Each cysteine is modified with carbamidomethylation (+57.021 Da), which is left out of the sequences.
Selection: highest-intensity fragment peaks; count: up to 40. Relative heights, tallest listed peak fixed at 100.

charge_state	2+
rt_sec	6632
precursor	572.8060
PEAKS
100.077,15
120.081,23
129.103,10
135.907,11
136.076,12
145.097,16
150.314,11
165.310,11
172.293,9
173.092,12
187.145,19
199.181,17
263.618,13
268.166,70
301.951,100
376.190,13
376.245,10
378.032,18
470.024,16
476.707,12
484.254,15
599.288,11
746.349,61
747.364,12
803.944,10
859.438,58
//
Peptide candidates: {"ATILFDFW(+3.99)K": 0.90}
Modified residues: oxidation to kynurenine on W8; Chemical formula: C57H81N11O14; Error: +0.9 ppm; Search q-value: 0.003; Protein: Copper transporter 5 (COPT5, Q93VM8); Position in protein: 12-20; Species: Arabidopsis thaliana; Residues the ladder does not order: A1-T2, F7-K9
Marked peaks: b3-H2O = 268.166; y5 = 746.349; y6 = 859.438; Imm-F = 120.081; a2 = 145.097; y3 = 484.254; int. LFD = 376.190; b2 = 173.092; y4 = 599.288; y1-H2O = 129.103

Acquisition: Sample source (organism): Arabidopsis thaliana. The sample: strain: Columbia-0; genotype: wild type. Enzyme used for proteolysis: trypsin. Acquisition: HCD on Q Exactive HF.